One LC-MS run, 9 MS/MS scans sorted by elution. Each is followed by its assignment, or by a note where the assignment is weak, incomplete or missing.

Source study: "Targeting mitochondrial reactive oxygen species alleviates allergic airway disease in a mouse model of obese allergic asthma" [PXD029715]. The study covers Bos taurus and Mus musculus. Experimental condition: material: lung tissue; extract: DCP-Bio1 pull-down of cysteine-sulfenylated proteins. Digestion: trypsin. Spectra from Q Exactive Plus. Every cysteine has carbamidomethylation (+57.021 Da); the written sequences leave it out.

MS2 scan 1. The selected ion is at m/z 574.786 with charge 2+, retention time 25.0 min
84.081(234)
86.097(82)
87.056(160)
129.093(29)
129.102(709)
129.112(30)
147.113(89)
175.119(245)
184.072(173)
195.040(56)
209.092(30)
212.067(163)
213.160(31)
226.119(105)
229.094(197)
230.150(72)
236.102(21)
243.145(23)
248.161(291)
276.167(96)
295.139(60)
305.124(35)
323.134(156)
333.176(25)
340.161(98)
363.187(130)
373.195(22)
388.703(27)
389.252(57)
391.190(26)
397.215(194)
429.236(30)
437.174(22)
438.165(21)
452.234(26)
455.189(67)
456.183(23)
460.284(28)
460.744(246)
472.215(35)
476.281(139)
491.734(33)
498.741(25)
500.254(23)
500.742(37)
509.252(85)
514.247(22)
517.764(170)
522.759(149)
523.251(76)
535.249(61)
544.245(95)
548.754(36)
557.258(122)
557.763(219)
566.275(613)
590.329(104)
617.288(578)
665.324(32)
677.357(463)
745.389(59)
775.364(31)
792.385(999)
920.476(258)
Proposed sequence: NNKDSNSLTR, 0.99
Mods: none
Theoretical neutral mass: 1147.5582 Da
Share of listed intensity explained: 54%
Cleavages seen: 9 of 9
Measured neutral mass: 1147.557 Da
Residues the ladder does not order: none
Ions assigned: 175.119 is y1, 276.167 is y2, 389.252 is y3, 476.281 is y4, 590.329 is y5, 677.357 is y6, 792.385 is y7, 920.476 is y8, 460.744 is y8++, 517.764 is y9++, 229.094 is b2, 472.215 is b4, 775.364 is y7-NH3, 452.234 is y8-NH3++, 509.252 is y9-NH3++, 212.067 is b2-NH3, 340.161 is b3-NH3, 455.189 is b4-NH3, 87.056 is a1, 566.275 is prec-NH3++, 243.145 is internal-NK, 84.081 is immonium K-NH3, 86.097 is immonium L/I, 129.112 is immonium R

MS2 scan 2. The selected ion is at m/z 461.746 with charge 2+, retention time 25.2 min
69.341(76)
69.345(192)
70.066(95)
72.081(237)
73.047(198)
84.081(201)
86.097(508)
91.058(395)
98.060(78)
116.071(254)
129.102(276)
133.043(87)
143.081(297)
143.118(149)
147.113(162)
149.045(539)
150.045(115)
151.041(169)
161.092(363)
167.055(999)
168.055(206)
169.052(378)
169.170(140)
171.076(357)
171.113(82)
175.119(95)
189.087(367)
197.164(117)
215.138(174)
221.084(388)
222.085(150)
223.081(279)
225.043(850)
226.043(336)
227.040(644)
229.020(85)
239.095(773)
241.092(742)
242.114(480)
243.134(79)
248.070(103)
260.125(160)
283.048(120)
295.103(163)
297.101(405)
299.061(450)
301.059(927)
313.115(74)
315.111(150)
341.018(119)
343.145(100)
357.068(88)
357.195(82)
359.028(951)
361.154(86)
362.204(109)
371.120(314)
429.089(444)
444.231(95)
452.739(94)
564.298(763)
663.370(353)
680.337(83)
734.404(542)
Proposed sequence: STAVTTGSAK, 0.99
Mods: none
Theoretical neutral mass: 921.4767 Da
Share of listed intensity explained: 24%
Cleavages seen: 5 of 9
Measured neutral mass: 921.477 Da
Residues the ladder does not order: S1-T2, G7-A9
Ions assigned: 147.113 is y1, 362.204 is y4, 564.298 is y6, 663.370 is y7, 734.404 is y8, 189.087 is b2, 260.125 is b3, 129.102 is y1-H2O, 171.076 is b2-H2O, 242.114 is b3-H2O, 161.092 is a2, 452.739 is prec-H2O++, 72.081 is immonium V, 84.081 is immonium K-NH3

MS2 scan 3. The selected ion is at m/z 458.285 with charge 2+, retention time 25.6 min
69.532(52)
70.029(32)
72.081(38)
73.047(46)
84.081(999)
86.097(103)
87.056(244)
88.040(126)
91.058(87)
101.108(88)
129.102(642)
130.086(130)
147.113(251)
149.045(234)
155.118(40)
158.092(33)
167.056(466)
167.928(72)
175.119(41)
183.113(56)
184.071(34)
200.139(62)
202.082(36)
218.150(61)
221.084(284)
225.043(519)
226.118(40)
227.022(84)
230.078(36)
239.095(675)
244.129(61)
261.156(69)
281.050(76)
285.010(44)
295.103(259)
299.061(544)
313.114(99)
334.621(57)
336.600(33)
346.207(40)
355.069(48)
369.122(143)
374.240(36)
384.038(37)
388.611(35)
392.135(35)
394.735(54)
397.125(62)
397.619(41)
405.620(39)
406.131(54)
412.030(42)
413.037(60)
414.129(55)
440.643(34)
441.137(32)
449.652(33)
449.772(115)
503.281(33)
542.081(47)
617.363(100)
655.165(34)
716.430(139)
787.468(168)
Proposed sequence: KAATTPAKK, 0.50; else KALDSILR, 0.10; else something unlisted, 0.40
The evidence is split between these peptides.
Measured neutral mass: 914.555 Da
Ions assigned (best match): 147.113 is y1, 716.430 is y7, 787.468 is y8, 200.139 is b2, 129.102 is y1-H2O, 130.086 is y1-NH3, 183.113 is b2-NH3, 101.108 is a1, 449.772 is prec-NH3++, 84.081 is immonium K-NH3

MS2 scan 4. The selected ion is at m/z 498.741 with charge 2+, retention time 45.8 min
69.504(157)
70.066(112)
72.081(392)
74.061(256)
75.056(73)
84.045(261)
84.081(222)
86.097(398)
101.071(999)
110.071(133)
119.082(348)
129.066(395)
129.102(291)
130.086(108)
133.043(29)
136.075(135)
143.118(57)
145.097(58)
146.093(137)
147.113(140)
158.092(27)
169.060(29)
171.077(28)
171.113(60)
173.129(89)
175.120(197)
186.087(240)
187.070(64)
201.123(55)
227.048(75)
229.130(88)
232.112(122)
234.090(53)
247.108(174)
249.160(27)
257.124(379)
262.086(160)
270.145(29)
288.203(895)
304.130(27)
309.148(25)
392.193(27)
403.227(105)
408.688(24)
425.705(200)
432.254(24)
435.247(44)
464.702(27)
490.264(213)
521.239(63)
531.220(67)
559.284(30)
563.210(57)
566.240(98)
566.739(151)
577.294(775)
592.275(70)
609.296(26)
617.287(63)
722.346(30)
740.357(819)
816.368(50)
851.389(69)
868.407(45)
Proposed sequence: AGQYSSDLR, 0.99
Mods: none
Theoretical neutral mass: 995.4672 Da
Share of listed intensity explained: 59%
Cleavages seen: 7 of 8
Measured neutral mass: 995.467 Da
Residues the ladder does not order: A1-G2
Ions assigned: 175.120 is y1, 288.203 is y2, 403.227 is y3, 490.264 is y4, 577.294 is y5, 740.357 is y6, 129.066 is b2, 257.124 is b3, 158.092 is y1-NH3, 559.284 is y5-H2O, 722.346 is y6-H2O, 851.389 is y7-NH3, 425.705 is y7-H2O++, 101.071 is a2, 229.130 is a3, 186.087 is internal-GQ, 84.045 is immonium Q-NH3, 86.097 is immonium L/I, 136.075 is immonium Y

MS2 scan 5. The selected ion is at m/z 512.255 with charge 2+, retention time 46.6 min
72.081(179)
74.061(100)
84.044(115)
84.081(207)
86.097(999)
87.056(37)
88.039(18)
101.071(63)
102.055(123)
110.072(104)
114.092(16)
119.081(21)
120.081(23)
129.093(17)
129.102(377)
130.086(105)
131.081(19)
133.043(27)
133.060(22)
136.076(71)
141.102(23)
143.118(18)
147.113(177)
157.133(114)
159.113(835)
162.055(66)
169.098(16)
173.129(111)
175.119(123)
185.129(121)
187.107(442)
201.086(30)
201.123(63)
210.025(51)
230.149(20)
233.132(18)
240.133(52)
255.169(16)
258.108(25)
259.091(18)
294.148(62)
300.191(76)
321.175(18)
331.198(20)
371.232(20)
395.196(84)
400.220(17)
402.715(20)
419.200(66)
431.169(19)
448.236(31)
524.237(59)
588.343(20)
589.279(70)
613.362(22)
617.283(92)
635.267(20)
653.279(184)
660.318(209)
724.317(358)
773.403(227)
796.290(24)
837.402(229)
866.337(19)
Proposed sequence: SVIAEETM(ox)K, 0.99
Mods: oxidation on M8
Theoretical neutral mass: 1022.4954 Da
Share of listed intensity explained: 82%
Cleavages seen: 7 of 8
Measured neutral mass: 1022.495 Da
Residues the ladder does not order: S1-V2
Ions assigned: 147.113 is y1, 294.148 is y2, 395.196 is y3, 524.237 is y4, 653.279 is y5, 724.317 is y6, 837.402 is y7, 419.200 is y7++, 187.107 is b2, 300.191 is b3, 371.232 is b4, 129.102 is y1-H2O, 130.086 is y1-NH3, 230.149 is y2-CH4SO, 331.198 is y3-CH4SO, 589.279 is y5-CH4SO, 635.267 is y5-H2O, 660.318 is y6-CH4SO, 773.403 is y7-CH4SO, 169.098 is b2-H2O, 159.113 is a2, 157.133 is internal-IA-CO, 185.129 is internal-IA, 201.086 is internal-AE, 259.091 is internal-EE, 72.081 is immonium V, 74.061 is immonium T, 84.044 is immonium E-H2O, 84.081 is immonium K-NH3, 86.097 is immonium L/I, 102.055 is immonium E

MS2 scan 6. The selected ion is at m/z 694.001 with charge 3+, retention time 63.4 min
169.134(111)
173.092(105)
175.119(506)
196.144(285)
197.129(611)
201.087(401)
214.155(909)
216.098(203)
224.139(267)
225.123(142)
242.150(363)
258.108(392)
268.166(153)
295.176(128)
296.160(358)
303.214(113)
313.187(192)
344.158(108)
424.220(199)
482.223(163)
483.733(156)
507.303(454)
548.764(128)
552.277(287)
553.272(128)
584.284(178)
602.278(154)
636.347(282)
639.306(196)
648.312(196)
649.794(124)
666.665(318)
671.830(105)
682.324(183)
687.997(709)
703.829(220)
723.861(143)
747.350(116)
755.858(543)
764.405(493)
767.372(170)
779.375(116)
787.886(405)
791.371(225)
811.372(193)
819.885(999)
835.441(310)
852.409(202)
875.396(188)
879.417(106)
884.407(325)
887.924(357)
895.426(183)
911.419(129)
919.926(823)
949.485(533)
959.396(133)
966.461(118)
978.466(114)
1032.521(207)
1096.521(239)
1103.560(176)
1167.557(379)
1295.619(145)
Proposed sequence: QLAEGASQQAM(ox)NAQEGFKR, 0.99
Mods: oxidation on M11
Theoretical neutral mass: 2078.9804 Da
Share of listed intensity explained: 84%
Cleavages seen: 15 of 18
Measured neutral mass: 2078.981 Da
Residues the ladder does not order: Q1-L2, S7-Q8, G16-F17
Ions assigned: 175.119 is y1, 303.214 is y2, 507.303 is y4, 636.347 is y5, 764.405 is y6, 835.441 is y7, 949.485 is y8, 1096.521 is y9, 548.764 is y9++, 1167.557 is y10, 584.284 is y10++, 1295.619 is y11, 648.312 is y11++, 755.858 is y13++, 791.371 is y14++, 819.885 is y15++, 884.407 is y16++, 919.926 is y17++, 242.150 is b2, 313.187 is b3, 1032.521 is y9-CH4SO, 1103.560 is y10-CH4SO, 703.829 is y12-NH3++, 723.861 is y13-CH4SO++, 747.350 is y13-NH3++, 787.886 is y15-CH4SO++, 811.372 is y15-NH3++, 852.409 is y16-CH4SO++, 875.396 is y16-H2O++, 887.924 is y17-CH4SO++, 911.419 is y17-NH3++, 224.139 is b2-H2O, 225.123 is b2-NH3, 295.176 is b3-H2O, 296.160 is b3-NH3, 424.220 is b4-H2O, 482.223 is b5-NH3, 552.277 is b6-H2O, 639.306 is b7-H2O, 767.372 is b8-H2O, 895.426 is b9-H2O, 966.461 is b10-H2O, 214.155 is a2, 687.997 is prec-H2O+++, 173.092 is internal-AE-CO, 201.087 is internal-AE, 216.098 is internal-SQ, 258.108 is internal-QE, 344.158 is internal-SQQ

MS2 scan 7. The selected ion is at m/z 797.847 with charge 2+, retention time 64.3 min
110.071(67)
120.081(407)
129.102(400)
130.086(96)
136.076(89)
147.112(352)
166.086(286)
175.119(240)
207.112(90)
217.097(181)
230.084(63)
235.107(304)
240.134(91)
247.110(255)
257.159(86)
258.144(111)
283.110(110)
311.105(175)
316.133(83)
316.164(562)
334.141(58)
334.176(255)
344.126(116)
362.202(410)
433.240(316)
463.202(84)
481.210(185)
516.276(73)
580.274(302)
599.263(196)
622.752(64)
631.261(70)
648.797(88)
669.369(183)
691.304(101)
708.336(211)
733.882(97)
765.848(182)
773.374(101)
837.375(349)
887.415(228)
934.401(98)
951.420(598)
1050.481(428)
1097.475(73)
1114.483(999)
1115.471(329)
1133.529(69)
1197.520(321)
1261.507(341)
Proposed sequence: FSVM(ox)YNEQM(ox)ASQK, 0.99
Mods: oxidation on M4 and oxidation on M9
Theoretical neutral mass: 1593.6803 Da
Share of listed intensity explained: 84%
Cleavages seen: 10 of 12
Measured neutral mass: 1593.679 Da
Residues the ladder does not order: F1-S2, S11-Q12
Ions assigned: 147.112 is y1, 362.202 is y3, 433.240 is y4, 580.274 is y5, 708.336 is y6, 837.375 is y7, 951.420 is y8, 1114.483 is y9, 1261.507 is y10, 631.261 is y10++, 235.107 is b2, 334.176 is b3, 481.210 is b4, 129.102 is y1-H2O, 130.086 is y1-NH3, 257.159 is y2-H2O, 258.144 is y2-NH3, 516.276 is y5-CH4SO, 691.304 is y6-NH3, 773.374 is y7-CH4SO, 887.415 is y8-CH4SO, 1050.481 is y9-CH4SO, 1197.520 is y10-CH4SO, 599.263 is y10-CH4SO++, 622.752 is y10-NH3++, 217.097 is b2-H2O, 316.164 is b3-H2O, 463.202 is b4-H2O, 207.112 is a2, 765.848 is prec-CH4SO++, 247.110 is internal-VM(ox), 283.110 is internal-M(ox)Y-CO, 311.105 is internal-M(ox)Y, 316.133 is internal-SVM(ox)-H2O, 334.141 is internal-SVM(ox), 120.081 is immonium F, 136.076 is immonium Y

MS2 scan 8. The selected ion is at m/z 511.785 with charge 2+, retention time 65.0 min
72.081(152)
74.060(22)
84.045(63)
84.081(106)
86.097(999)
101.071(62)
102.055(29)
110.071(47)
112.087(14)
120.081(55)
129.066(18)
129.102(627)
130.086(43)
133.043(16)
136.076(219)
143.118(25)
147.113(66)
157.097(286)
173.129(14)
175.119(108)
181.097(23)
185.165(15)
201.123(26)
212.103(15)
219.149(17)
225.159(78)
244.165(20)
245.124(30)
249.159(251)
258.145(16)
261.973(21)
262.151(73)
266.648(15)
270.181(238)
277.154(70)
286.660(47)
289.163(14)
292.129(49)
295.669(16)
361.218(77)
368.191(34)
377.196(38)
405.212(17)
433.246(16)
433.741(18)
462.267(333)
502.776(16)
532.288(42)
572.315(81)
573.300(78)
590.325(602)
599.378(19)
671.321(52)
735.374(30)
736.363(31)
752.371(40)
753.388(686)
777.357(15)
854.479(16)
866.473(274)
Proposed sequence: GVLYQTVSR, 0.99
Mods: none
Theoretical neutral mass: 1021.5556 Da
Share of listed intensity explained: 87%
Cleavages seen: 7 of 8
Measured neutral mass: 1021.555 Da
Residues the ladder does not order: G1-V2
Ions assigned: 175.119 is y1, 262.151 is y2, 361.218 is y3, 462.267 is y4, 590.325 is y5, 295.669 is y5++, 753.388 is y6, 377.196 is y6++, 866.473 is y7, 433.741 is y7++, 157.097 is b2, 270.181 is b3, 433.246 is b4, 245.124 is y2-NH3, 572.315 is y5-H2O, 573.300 is y5-NH3, 286.660 is y5-H2O++, 735.374 is y6-H2O, 736.363 is y6-NH3, 368.191 is y6-H2O++, 129.102 is a2, 502.776 is prec-H2O++, 173.129 is internal-TV-CO, 201.123 is internal-TV, 249.159 is internal-LY-CO, 277.154 is internal-LY, 292.129 is internal-YQ, 405.212 is internal-LYQ, 72.081 is immonium V, 74.060 is immonium T, 84.045 is immonium Q-NH3, 86.097 is immonium L/I, 101.071 is immonium Q, 112.087 is immonium R-NH3, 136.076 is immonium Y

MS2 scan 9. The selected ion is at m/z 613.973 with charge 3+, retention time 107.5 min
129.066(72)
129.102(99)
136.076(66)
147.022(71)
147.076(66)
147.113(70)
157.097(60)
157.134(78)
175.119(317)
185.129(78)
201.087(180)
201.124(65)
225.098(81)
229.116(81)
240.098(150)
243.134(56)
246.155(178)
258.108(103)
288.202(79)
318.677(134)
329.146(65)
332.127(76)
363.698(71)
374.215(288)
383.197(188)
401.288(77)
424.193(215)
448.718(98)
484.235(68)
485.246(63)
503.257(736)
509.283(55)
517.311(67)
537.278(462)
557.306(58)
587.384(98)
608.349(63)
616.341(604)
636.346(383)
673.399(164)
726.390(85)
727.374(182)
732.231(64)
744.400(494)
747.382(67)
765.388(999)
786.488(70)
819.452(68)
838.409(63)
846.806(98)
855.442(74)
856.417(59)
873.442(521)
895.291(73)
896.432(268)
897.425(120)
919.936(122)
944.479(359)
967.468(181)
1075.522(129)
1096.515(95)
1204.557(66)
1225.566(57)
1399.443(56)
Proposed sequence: HSQALVEMAEQLEQAR, 0.99
Mods: none
Theoretical neutral mass: 1838.8945 Da
Share of listed intensity explained: 82%
Cleavages seen: 13 of 15
Measured neutral mass: 1838.897 Da
Residues the ladder does not order: H1-S2, Q3-A4
Ions assigned: 175.119 is y1, 246.155 is y2, 374.215 is y3, 503.257 is y4, 616.341 is y5, 744.400 is y6, 873.442 is y7, 944.479 is y8, 1075.522 is y9, 1204.557 is y10, 225.098 is b2, 424.193 is b4, 537.278 is b5, 636.346 is b6, 318.677 is b6++, 765.388 is b7, 383.197 is b7++, 896.432 is b8, 448.718 is b8++, 967.468 is b9, 484.235 is b9++, 1096.515 is b10, 485.246 is y4-H2O, 726.390 is y6-H2O, 727.374 is y6-NH3, 363.698 is y6-H2O++, 856.417 is y7-NH3, 747.382 is b7-H2O, 509.283 is a5, 608.349 is a6, 157.134 is internal-AL-CO, 185.129 is internal-AL, 201.087 is internal-AE, 201.124 is internal-VE-CO, 229.116 is internal-VE, 240.098 is internal-EQ-H2O, 243.134 is internal-LE, 258.108 is internal-EQ, 329.146 is internal-AEQ, 332.127 is internal-EMA